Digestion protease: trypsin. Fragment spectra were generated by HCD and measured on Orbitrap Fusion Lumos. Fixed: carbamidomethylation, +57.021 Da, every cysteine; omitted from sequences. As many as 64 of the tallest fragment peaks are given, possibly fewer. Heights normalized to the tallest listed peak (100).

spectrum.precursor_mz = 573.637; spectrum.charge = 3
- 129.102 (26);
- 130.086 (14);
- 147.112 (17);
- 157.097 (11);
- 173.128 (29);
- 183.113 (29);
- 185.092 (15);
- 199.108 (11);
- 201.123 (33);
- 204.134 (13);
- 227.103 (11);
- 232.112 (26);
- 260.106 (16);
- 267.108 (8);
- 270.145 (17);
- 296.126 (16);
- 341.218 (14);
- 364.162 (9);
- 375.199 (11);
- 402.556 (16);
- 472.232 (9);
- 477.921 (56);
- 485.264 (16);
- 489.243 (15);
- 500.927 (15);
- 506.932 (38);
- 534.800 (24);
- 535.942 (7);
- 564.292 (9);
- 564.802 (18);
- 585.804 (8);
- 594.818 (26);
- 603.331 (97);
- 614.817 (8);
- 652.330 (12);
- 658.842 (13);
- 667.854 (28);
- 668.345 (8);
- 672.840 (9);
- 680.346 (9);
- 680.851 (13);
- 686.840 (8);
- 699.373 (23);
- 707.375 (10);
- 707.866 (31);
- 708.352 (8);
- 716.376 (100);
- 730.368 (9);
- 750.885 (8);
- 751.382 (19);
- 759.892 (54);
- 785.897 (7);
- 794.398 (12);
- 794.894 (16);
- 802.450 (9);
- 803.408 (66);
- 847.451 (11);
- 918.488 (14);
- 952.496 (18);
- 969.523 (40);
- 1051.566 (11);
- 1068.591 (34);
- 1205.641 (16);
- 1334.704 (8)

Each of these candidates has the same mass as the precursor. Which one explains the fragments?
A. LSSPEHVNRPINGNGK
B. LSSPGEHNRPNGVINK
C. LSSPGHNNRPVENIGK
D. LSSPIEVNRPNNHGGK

LSSPEHVNRPINGNGK, choice A. Matching b and y ions: 17 for A, 7 for B, 8 for C and 8 for D.

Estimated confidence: 0.99
Peak labels: y1-H2O = 129.102, y1-NH3 = 130.086, y1 = 147.112, internal SP-CO = 157.097, a2 = 173.128, b2-H2O = 183.113, internal SP = 185.092, internal PE-CO = 199.108, b2 = 201.123, y2 = 204.134, internal PE = 227.103, internal EH = 267.108, b3-H2O = 270.145, internal PEH = 364.162, y4 = 375.199, y13 3+ = 477.921, y9 2+ = 485.264, y5 = 489.243, y14 3+ = 506.932, y10 2+ = 534.800, y15 3+ = 535.942, y11-NH3 2+ = 594.818, y11 2+ = 603.331, y12-H2O 2+ = 658.842, y12 2+ = 667.854, y7 = 699.373, y13-H2O 2+ = 707.375, y13-NH3 2+ = 707.866, y13 2+ = 716.376, y14-H2O 2+ = 750.885, y14-NH3 2+ = 751.382, y14 2+ = 759.892, y15-H2O 2+ = 794.398, y15-NH3 2+ = 794.894, y15 2+ = 803.408, y9-NH3 = 952.496, y9 = 969.523, y10-NH3 = 1051.566, y10 = 1068.591, y11 = 1205.641, y12 = 1334.704